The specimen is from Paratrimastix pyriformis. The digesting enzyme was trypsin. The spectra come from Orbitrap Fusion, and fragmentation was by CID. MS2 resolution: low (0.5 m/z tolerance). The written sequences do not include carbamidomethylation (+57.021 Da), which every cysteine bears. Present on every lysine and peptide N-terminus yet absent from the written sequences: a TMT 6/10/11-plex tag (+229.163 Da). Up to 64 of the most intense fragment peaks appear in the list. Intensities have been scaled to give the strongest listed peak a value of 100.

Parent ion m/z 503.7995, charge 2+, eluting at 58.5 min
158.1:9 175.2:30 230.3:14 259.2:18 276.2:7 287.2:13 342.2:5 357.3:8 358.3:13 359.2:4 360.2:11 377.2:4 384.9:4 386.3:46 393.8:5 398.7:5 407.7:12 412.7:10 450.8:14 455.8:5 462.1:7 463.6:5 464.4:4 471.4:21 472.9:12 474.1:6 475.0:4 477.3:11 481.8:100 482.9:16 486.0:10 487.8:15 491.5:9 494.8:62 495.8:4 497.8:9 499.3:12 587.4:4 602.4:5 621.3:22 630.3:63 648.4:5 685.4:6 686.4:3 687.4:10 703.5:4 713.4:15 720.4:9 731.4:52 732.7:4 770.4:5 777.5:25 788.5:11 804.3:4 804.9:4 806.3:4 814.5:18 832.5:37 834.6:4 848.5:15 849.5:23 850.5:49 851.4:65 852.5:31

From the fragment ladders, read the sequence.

Neutral precursor mass: 1005.584 Da, from m/z 503.7995 at charge 2+.

y series, C-terminal residue first, counted from water plus a proton (19.018):
y1 175.2: +156.2 = R
y2 276.2: +101.0 = T
y3 377.2: +101.0 = T
y5 621.3: +244.1 = possibly D + E, or F + P, or L/I + M, or M(+15.99) + P (order not shown)
y6 720.4: +99.1 = V
Last y ion to whole peptide (MH+): 286.2 = G with the terminal +229.16

b ions, from the N-terminus, starting at a proton (1.007):
b1 287.2: +286.2 = G with the terminal +229.16
b2 386.3: +99.1 = V
b3 499.3: +113.0 = L/I
b4 630.3: +131.0 = M
b5 731.4: +101.1 = T
b6 832.5: +101.1 = T
Subtracting water and the last b ion from MH+: 156.1 = R

The matched peptide is GVIMTTR, calculated mass 1005.584 Da. Telling L from I takes more than these masses.

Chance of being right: 99%
What each peak is: y1-NH3 at 158.1 | y1 at 175.2 | a1 or y2-NH3 at 259.2 | y2 at 276.2 | b1 at 287.2 | a2 at 358.3 | y3-NH3 at 360.2 | y3 at 377.2 | b2 at 386.3 | a3 at 471.4 | precursor-H2O++ at 494.8 | b3 at 499.3 | y5 at 621.3 | b4 at 630.3 | b5-H2O at 713.4 | y6 at 720.4 | b5 at 731.4 | b6-H2O at 814.5 | b6 at 832.5